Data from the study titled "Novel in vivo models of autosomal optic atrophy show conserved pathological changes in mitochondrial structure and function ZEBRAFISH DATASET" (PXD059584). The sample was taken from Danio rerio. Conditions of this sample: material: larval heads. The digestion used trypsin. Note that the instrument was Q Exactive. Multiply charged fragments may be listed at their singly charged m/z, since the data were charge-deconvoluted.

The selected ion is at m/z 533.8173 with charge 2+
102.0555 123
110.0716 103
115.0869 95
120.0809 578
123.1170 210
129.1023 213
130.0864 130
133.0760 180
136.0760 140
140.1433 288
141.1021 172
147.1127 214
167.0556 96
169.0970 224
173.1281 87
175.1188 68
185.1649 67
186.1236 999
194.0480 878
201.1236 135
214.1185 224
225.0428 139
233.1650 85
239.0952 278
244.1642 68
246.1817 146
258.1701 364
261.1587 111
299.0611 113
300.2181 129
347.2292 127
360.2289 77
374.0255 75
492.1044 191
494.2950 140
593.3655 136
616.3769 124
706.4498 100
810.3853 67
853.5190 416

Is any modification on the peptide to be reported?
No reportable modification.

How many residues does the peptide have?
A total of 9 residues.

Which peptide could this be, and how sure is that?
NVFLVFTVK 99%

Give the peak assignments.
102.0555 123 unknown
110.0716 103 unknown
115.0869 95 unknown
120.0809 578 F immonium
123.1170 210 unknown
129.1023 213 y1-18
130.0864 130 y1-17
133.0760 180 unknown
136.0760 140 unknown
140.1433 288 unknown
141.1021 172 unknown
147.1127 214 y1
167.0556 96 unknown
169.0970 224 unknown
173.1281 87 unknown
175.1188 68 unknown
185.1649 67 unknown
186.1236 999 a2
194.0480 878 unknown
201.1236 135 unknown
214.1185 224 b2
225.0428 139 unknown
233.1650 85 unknown
239.0952 278 unknown
244.1642 68 unknown
246.1817 146 y2
258.1701 364 unknown
261.1587 111 unknown
299.0611 113 unknown
300.2181 129 unknown
347.2292 127 y3
360.2289 77 int. VFL
374.0255 75 unknown
492.1044 191 unknown
494.2950 140 y4
593.3655 136 y5
616.3769 124 unknown
706.4498 100 y6
810.3853 67 unknown
853.5190 416 y7

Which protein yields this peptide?
Si:dkeyp-82a1.6 (si:dkeyp-82a1.6, E9QJ57), residues 469 to 477.

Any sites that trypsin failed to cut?
No missed sites.